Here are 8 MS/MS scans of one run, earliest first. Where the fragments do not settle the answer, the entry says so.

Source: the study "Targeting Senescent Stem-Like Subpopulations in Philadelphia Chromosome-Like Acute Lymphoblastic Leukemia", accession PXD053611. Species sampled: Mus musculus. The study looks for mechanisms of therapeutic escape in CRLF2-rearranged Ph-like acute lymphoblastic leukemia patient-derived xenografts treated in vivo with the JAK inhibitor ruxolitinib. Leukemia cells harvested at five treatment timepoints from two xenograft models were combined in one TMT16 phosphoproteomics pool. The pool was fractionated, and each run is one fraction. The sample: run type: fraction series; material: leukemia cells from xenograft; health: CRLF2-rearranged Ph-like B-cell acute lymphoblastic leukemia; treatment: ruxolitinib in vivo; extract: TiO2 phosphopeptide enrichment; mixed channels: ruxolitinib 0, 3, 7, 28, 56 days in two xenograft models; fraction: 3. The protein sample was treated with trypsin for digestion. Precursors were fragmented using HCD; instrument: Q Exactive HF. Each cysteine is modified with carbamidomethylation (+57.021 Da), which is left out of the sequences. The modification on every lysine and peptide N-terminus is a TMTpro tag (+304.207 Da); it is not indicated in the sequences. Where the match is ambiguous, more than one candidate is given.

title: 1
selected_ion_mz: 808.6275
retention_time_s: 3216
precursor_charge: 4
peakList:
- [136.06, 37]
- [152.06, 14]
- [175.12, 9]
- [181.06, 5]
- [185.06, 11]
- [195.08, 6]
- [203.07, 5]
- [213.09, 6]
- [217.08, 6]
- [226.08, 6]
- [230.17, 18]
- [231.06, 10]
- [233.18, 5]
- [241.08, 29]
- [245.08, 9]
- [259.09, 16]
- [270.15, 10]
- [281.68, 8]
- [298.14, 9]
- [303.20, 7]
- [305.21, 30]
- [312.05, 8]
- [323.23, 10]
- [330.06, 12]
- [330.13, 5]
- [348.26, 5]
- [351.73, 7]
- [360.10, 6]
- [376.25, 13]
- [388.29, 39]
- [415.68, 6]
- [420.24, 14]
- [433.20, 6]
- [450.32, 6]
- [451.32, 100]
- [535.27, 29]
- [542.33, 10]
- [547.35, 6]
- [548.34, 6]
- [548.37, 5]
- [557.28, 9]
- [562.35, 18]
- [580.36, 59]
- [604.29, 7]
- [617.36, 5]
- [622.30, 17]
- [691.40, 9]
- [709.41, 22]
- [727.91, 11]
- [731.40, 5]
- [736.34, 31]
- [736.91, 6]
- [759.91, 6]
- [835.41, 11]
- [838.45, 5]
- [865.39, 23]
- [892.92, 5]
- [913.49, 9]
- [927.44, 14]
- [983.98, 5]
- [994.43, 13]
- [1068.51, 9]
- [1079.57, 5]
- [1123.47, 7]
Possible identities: {"DDSNEEENKDS(ph)LVDDEEEK": "very high, 99%"}
Share of listed intensity explained: 63%
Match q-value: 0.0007
Source protein: Thioredoxin-related transmembrane protein 4 (Tmx4, Q8C0L0)
Residues: 245-263
Order taken from the database: N8-K9, S11-V13
What each peak is: 451.32 -> y1 +K | 580.36 -> y2 +E | 709.41 -> y3 +E | 838.45 -> y4 +E | 1068.51 -> y6 +DD | 420.24 -> b1 +D | 535.27 -> b2 +D | 622.30 -> b3 +S | 736.34 -> b4 +N | 865.39 -> b5 +E | 994.43 -> b6 +E | 1123.47 -> b7 +E | 835.41 -> b9²⁺ +NK | 892.92 -> b10²⁺ +D | 562.35 -> y2-H2O | 281.68 -> y2-H2O²⁺ | 691.40 -> y3-H2O | 604.29 -> b3-H2O | 927.44 -> b11-H3PO4²⁺ | 983.98 -> b12-H3PO4²⁺ | 185.06 -> internal-DS-H2O | 203.07 -> internal-DS | 217.08 -> internal-DE-CO | 231.06 -> internal-DD | 241.08 -> internal-EE-H2O | 245.08 -> internal-DE | 259.09 -> internal-EE | 330.13 -> internal-VDD | 360.10 -> internal-DDE | 547.35 -> internal-NK | 548.34 -> internal-KD | 305.21 -> whole tag

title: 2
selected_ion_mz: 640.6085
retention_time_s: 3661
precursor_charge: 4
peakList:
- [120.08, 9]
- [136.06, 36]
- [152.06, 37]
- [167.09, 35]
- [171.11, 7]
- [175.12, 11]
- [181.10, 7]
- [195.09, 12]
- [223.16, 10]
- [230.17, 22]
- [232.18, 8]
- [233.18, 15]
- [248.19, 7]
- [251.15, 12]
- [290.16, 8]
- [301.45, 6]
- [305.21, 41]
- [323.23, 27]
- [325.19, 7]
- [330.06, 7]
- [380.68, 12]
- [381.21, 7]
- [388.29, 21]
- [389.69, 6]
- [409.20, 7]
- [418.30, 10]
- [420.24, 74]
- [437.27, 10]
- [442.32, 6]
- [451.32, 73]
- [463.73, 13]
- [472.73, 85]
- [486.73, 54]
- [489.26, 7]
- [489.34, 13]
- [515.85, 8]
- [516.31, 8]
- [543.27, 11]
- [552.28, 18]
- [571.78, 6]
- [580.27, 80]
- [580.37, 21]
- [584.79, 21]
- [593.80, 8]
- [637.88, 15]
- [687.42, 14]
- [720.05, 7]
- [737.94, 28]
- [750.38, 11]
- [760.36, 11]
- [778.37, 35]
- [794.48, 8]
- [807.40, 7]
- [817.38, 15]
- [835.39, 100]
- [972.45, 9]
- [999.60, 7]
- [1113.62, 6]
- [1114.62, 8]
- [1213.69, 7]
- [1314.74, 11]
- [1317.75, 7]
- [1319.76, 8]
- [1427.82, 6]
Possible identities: {"DCPTGHLTVDEFKK": "very high, 99%"}
Share of listed intensity explained: 61%
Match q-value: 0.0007
Source protein: Hippocalcin-like protein 1 (Hpcal1, P62748)
Residues: 37-50
Order taken from the database: P3-T4
What each peak is: 451.32 -> y1 +K | 442.32 -> y2²⁺ +K | 515.85 -> y3²⁺ +F | 580.37 -> y4²⁺ +E | 637.88 -> y5²⁺ +D | 687.42 -> y6²⁺ +V | 737.94 -> y7²⁺ +T | 794.48 -> y8²⁺ +L | 420.24 -> b1 +D | 580.27 -> b2 +C | 778.37 -> b4 +PT | 835.39 -> b5 +G | 972.45 -> b6 +H | 486.73 -> b6²⁺ | 543.27 -> b7²⁺ +L | 593.80 -> b8²⁺ +T | 760.36 -> b4-H2O | 817.38 -> b5-H2O | 584.79 -> b8-H2O²⁺ | 552.28 -> a2 | 750.38 -> a4 | 807.40 -> a5 | 167.09 -> internal-GH-CO | 195.09 -> internal-GH | 223.16 -> internal-HL-CO | 251.15 -> internal-HL | 120.08 -> immonium F | 305.21 -> whole tag

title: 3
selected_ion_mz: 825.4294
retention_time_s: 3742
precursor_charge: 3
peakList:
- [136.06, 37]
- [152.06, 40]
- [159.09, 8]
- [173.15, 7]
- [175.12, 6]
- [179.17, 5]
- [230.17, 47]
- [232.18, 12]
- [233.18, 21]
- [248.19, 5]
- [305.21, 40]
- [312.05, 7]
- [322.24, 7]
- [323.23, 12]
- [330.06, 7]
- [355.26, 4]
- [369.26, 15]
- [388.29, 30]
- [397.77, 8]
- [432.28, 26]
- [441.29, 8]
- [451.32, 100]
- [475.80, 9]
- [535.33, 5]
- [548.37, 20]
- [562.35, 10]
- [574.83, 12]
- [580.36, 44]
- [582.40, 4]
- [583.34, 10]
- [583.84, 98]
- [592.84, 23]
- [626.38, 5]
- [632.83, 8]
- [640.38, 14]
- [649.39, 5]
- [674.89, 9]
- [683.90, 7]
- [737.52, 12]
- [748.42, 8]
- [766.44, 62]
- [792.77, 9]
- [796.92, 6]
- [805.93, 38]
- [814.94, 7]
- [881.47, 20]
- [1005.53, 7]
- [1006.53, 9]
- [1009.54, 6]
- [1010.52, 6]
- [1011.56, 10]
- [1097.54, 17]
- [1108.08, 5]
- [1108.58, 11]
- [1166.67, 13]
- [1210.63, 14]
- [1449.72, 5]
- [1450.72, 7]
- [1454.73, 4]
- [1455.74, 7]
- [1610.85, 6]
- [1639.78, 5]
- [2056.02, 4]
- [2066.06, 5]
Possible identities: {"KGS(ph)STDISEDWEK": "moderate, 65%", "KGSS(ph)TDISEDWEK": "very low, 30%"}
The site of the modification is ambiguous.
Source protein: BSD domain-containing protein 1 (Bsdc1, Q80Y55)
Residues: 382-394
What each peak is (first sequence): 451.32 -> y1 +K | 580.36 -> y2 +E | 766.44 -> y3 +W | 881.47 -> y4 +D | 1010.52 -> y5 +E | 1097.54 -> y6 +S | 1210.63 -> y7 +I | 737.52 -> b1 +K | 369.26 -> b1²⁺ | 397.77 -> b2²⁺ +G | 632.83 -> b6²⁺ | 562.35 -> y2-H2O | 1639.78 -> y12-H3PO4 | 432.28 -> b3-H3PO4²⁺ | 475.80 -> b4-H3PO4²⁺ | 1166.67 -> b6-H3PO4 | 583.84 -> b6-H3PO4²⁺ | 640.38 -> b7-H3PO4²⁺ | 683.90 -> b8-H3PO4²⁺ | 1610.85 -> b10-H3PO4 | 805.93 -> b10-H3PO4²⁺ | 792.77 -> prec-H3PO4³⁺ | 159.09 -> immonium W | 305.21 -> whole tag

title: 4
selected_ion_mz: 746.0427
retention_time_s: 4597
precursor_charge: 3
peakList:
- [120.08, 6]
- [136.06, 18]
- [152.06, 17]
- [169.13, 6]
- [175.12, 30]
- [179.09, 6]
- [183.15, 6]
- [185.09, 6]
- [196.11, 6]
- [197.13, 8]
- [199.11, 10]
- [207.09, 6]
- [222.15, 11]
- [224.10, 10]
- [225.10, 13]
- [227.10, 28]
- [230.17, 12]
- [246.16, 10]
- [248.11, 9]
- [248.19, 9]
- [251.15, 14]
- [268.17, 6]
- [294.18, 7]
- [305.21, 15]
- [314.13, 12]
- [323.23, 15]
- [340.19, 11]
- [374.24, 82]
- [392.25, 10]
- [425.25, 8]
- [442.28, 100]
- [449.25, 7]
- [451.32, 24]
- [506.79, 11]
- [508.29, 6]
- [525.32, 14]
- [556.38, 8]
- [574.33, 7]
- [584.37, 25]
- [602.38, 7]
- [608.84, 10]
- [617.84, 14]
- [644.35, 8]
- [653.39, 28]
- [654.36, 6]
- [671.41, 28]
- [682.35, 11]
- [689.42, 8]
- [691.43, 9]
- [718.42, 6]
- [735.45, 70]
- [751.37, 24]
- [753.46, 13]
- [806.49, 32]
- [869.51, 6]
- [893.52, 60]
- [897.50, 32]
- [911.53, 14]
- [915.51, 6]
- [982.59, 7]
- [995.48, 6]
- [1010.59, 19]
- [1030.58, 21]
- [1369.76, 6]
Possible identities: {"S(ph)PISPELHSAPLT(ph)PVAR": "high, 95%", "SPIS(ph)PELHSAPLT(ph)PVAR": "very low, 5%"}
The site of the modification is ambiguous.
Share of listed intensity explained: 62%
Source protein: KAT8 regulatory NSL complex subunit 1 (Kansl1, Q80TG1)
Residues: 922-938
Order taken from the database: S1-I3, S4-E6, L7-T13, P14-V15
What each peak is (first sequence): 175.12 -> y1 +R | 246.16 -> y2 +A | 442.28 -> y4 +PV | 682.35 -> b3 +S(ph)PI | 995.48 -> b6 +SPE | 425.25 -> y4-NH3 | 525.32 -> y5-H3PO4 | 735.45 -> y7-H3PO4 | 806.49 -> y8-H3PO4 | 893.52 -> y9-H3PO4 | 1030.58 -> y10-H3PO4 | 1369.76 -> y13-H3PO4 | 584.37 -> b3-H3PO4 | 671.41 -> b4-H3PO4 | 751.37 -> b4-H2O | 897.50 -> b6-H3PO4 | 1010.59 -> b7-H3PO4 | 574.33 -> b8-H3PO4²⁺ | 617.84 -> b9-H3PO4²⁺ | 654.36 -> a3 | 169.13 -> internal-PV-CO | 185.09 -> internal-SP | 197.13 -> internal-PV | 199.11 -> internal-PE-CO | 207.09 -> internal-HS-H2O | 225.10 -> internal-HS | 227.10 -> internal-PE | 251.15 -> internal-LH | 268.17 -> internal-PVA | 314.13 -> internal-SPE | 340.19 -> internal-PEL | 305.21 -> whole tag

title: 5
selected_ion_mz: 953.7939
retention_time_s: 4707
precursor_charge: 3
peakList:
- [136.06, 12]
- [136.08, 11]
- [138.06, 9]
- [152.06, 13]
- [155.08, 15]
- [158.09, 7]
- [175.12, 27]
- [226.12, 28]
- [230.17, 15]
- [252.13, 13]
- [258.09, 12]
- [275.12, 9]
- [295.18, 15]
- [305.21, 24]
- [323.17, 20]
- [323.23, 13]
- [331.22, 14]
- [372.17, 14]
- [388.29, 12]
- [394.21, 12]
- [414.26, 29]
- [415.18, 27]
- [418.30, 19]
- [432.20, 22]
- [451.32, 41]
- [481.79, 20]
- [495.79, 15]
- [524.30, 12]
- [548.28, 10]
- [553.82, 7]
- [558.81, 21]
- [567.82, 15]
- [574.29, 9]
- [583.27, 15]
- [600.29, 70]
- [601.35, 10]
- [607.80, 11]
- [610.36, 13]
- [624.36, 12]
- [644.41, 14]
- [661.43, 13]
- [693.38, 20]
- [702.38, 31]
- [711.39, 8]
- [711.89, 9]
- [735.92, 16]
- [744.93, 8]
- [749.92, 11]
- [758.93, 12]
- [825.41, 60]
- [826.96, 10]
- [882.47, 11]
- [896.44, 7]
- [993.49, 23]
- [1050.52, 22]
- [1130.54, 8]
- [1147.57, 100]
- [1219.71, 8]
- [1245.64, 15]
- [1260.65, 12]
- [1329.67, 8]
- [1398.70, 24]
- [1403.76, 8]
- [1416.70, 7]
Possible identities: {"LSRPS(ph)YGSISS(ph)LPGPAPQPAPCR": "high, 85%", "LSRPS(ph)YGSIS(ph)SLPGPAPQPAPCR": "very low, 15%"}
The site of the modification is ambiguous.
Share of listed intensity explained: 63%
Source protein: Natural resistance-associated macrophage protein 1 (Slc11a1, P41251)
Residues: 10-32
Order taken from the database: S2-R3, P4-S11, P17-Q18, P19-A20, P21-C22
What each peak is (first sequence): 175.12 -> y1 +R | 432.20 -> y3 +PC | 600.29 -> y5 +PA | 825.41 -> y7 +PQ | 896.44 -> y8 +A | 993.49 -> y9 +P | 1050.52 -> y10 +G | 1147.57 -> y11 +P | 574.29 -> y11²⁺ | 1260.65 -> y12 +L | 418.30 -> b1 +L | 661.43 -> b3 +SR | 331.22 -> b3²⁺ | 1130.54 -> b18²⁺ | 158.09 -> y1-NH3 | 415.18 -> y3-NH3 | 583.27 -> y5-NH3 | 1329.67 -> y13-H3PO4 | 1416.70 -> y14-H3PO4 | 644.41 -> b3-NH3 | 414.26 -> b5-H3PO4²⁺ | 495.79 -> b6-H3PO4²⁺ | 524.30 -> b7-H3PO4²⁺ | 567.82 -> b8-H3PO4²⁺ | 607.80 -> b8-H2O²⁺ | 624.36 -> b9-H3PO4²⁺ | 155.08 -> internal-PG | 226.12 -> internal-PQ | 252.13 -> internal-PGP | 258.09 -> internal-PC | 323.17 -> internal-PQP | 394.21 -> internal-PAPQ | 548.28 -> internal-PGPAPQ | 136.08 -> immonium Y | 305.21 -> whole tag

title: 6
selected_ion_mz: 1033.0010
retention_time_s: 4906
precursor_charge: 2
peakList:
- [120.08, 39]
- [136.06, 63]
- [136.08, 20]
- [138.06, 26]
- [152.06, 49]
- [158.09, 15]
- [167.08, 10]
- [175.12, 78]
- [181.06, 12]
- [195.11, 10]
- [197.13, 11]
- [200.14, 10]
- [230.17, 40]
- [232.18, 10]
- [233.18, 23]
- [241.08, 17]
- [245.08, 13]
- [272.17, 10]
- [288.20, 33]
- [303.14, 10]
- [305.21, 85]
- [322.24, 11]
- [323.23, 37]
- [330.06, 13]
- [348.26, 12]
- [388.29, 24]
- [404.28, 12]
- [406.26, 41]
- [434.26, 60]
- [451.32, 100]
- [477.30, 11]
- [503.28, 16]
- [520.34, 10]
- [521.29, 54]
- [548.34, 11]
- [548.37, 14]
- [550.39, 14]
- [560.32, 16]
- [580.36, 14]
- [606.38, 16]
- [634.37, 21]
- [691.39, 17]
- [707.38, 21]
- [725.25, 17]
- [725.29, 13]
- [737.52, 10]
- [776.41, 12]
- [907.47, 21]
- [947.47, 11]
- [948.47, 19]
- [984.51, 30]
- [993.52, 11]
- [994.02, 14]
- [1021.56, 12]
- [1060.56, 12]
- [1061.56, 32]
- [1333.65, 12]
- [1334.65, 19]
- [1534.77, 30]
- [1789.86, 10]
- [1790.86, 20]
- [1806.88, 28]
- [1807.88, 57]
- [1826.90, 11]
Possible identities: {"ESIGSELGNS(ph)FASNIR": "very high, 99%"}
Share of listed intensity explained: 39%
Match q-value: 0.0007
Source protein: Zinc finger MYM-type protein 4 (Zmym4, A2A791)
Residues: 233-248
Order taken from the database: S5-E6, L7-S10, A12-N14
What each peak is: 175.12 -> y1 +R | 288.20 -> y2 +I | 560.32 -> y5 +ASN | 707.38 -> y6 +F | 434.26 -> b1 +E | 521.29 -> b2 +S | 634.37 -> b3 +I | 691.39 -> b4 +G | 907.47 -> b6 +SE | 158.09 -> y1-NH3 | 776.41 -> y7-H3PO4 | 947.47 -> y9-H3PO4 | 1060.56 -> y10-H3PO4 | 1333.65 -> y13-H3PO4 | 503.28 -> b2-H2O | 406.26 -> a1 | 606.38 -> a3 | 120.08 -> immonium F | 305.21 -> whole tag | 1334.65 -> y13-H3PO4 M+1

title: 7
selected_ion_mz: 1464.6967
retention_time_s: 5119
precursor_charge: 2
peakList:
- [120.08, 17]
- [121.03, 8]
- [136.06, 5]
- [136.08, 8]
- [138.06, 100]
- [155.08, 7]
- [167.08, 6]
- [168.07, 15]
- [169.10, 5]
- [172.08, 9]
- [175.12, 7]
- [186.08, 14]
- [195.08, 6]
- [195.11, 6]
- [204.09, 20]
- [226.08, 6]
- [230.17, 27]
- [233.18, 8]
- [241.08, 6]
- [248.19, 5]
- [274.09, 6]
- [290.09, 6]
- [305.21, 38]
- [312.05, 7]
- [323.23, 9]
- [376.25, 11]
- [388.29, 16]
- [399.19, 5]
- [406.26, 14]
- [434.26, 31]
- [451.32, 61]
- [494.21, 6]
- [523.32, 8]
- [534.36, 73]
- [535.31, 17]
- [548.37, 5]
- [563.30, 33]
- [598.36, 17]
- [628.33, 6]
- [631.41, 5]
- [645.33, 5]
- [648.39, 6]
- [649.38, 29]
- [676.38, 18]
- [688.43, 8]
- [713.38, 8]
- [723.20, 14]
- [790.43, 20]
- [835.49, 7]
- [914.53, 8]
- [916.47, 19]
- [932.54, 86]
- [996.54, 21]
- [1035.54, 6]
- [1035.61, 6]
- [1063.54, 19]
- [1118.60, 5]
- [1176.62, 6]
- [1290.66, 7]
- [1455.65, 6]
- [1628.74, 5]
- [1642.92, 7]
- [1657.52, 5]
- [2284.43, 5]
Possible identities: {"EELNGS(ph)FLNQTEADPSVDM(ox)K": "high, 95%"}
Share of listed intensity explained: 57%
Source protein: Serine/arginine repetitive matrix protein 2 (Srrm2, Q8BTI8)
Residues: 1310-1329
Order taken from the database: G5-D14, P15-V17
What each peak is: 451.32 -> y1 +K | 598.36 -> y2 +M(ox) | 713.38 -> y3 +D | 996.54 -> y6 +PSV | 434.26 -> b1 +E | 563.30 -> b2 +E | 676.38 -> b3 +L | 790.43 -> b4 +N | 534.36 -> y2-CH4SO | 649.38 -> y3-CH4SO | 835.49 -> y5-CH4SO | 932.54 -> y6-CH4SO | 1118.60 -> y8-CH4SO | 916.47 -> b6-H3PO4 | 1063.54 -> b7-H3PO4 | 1176.62 -> b8-H3PO4 | 1290.66 -> b9-H3PO4 | 406.26 -> a1 | 535.31 -> a2 | 648.39 -> a3 | 399.19 -> internal-DPSV | 120.08 -> immonium F | 305.21 -> whole tag

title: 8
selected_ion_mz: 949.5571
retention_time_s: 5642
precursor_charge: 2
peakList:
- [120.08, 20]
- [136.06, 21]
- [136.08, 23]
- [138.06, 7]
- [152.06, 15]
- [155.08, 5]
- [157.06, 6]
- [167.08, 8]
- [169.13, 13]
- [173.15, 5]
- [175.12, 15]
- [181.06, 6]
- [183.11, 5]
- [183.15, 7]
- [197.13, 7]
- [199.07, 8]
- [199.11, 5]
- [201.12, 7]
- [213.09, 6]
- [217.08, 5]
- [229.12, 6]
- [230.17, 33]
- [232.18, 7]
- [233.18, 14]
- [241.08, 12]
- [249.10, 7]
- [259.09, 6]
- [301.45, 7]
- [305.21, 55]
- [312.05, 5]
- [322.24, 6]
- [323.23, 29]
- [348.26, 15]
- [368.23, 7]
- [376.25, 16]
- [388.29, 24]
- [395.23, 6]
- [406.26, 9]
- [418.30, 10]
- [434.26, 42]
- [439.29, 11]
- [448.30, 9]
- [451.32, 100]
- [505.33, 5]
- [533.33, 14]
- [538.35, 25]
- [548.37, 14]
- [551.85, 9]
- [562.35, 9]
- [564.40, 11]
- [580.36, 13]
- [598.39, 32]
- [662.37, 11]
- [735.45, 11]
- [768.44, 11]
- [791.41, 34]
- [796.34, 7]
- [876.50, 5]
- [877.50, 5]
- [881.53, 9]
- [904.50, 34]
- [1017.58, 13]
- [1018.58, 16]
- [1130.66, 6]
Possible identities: {"EVEELILTESK": "very high, 99%"}
Share of listed intensity explained: 43%
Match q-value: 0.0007
Source protein: Apoptosis inhibitor 5 (Api5, O35841)
Residues: 170-180
Order taken from the database: T8-E9
What each peak is: 451.32 -> y1 +K | 538.35 -> y2 +S | 768.44 -> y4 +TE | 881.53 -> y5 +L | 434.26 -> b1 +E | 533.33 -> b2 +V | 662.37 -> b3 +E | 791.41 -> b4 +E | 904.50 -> b5 +L | 1017.58 -> b6 +I | 1130.66 -> b7 +L | 406.26 -> a1 | 505.33 -> a2 | 876.50 -> a5 | 305.21 -> whole tag | 877.50 -> a5 M+1 | 1018.58 -> b6 M+1